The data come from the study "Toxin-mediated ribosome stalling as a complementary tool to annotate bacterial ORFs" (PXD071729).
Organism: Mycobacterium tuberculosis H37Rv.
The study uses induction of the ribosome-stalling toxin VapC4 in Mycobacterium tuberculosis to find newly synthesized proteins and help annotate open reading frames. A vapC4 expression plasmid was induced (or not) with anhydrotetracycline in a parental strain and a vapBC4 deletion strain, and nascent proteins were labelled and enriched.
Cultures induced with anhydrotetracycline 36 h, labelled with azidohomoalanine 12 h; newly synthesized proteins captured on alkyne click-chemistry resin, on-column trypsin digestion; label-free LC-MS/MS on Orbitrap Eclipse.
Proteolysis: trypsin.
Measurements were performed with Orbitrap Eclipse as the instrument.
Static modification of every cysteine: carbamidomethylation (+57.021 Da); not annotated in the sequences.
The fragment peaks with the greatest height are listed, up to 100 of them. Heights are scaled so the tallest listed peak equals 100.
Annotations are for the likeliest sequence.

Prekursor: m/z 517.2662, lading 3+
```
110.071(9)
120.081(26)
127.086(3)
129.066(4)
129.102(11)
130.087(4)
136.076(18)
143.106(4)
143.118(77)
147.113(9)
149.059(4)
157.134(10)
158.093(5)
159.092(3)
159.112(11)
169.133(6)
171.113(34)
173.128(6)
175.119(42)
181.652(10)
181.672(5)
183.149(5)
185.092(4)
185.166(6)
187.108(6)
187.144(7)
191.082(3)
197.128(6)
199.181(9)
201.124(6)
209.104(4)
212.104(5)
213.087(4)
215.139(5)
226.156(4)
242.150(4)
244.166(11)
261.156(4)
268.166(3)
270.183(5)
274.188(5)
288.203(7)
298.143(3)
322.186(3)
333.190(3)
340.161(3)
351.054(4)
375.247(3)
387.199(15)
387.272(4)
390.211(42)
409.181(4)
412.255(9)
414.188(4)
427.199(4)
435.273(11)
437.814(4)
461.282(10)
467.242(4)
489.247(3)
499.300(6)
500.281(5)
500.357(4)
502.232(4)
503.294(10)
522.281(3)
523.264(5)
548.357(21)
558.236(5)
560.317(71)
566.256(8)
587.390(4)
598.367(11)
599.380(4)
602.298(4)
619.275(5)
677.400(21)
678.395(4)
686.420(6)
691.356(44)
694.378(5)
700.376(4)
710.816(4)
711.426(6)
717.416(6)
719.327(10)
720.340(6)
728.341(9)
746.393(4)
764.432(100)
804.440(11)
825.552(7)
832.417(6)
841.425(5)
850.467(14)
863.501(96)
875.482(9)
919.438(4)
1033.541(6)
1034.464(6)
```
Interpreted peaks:
175.119	y1 +R
333.190	y3 +SA
390.211	y4 +G
503.294	y5 +I
560.317	y6 +G
691.356	y7 +M
804.440	y8 +L
875.482	y9 +A
1033.541	y11 +GT
171.113	b2 +GI
158.093	y1-NH3
728.341	b9-H2O
841.425	b10-H2O
143.118	a2
Rank 1: GIMSGAGTALMGIGSAR
Estimated confidence: very high, 99%
Mods: none; Elemental formula: C63H112N20O21S2; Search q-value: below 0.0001; Protein: Cell division protein FtsZ (ftsZ, P9WN95); Order not shown by the fragments: G1-I2, M3-A6, G7-T8, S15-A16
Likely interfering peptide: AVVSELFLR (2+, m/z 517.31): b3 270.183, y2 288.203, y3 435.273, y4 548.357, y5 677.400, y6 764.432, y7 863.501